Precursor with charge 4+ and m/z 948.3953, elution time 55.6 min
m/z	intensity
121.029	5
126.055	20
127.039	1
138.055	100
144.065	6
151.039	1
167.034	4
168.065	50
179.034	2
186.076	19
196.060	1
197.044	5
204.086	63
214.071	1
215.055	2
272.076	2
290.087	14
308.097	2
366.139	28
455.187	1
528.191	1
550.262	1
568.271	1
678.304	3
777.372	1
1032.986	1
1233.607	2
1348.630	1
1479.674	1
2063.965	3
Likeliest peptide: no confident match

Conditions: The specimen is from Mus musculus. The study used heparin affinity proteomics to identify heparin-binding proteins in pancreas and plasma of normal mice and mice with caerulein-induced acute pancreatitis. This dataset covers the heparin-bound fraction of plasma from normal mice and mice with acute pancreatitis. Protein digestion was performed with trypsin. Acquisition instrument: Q Exactive.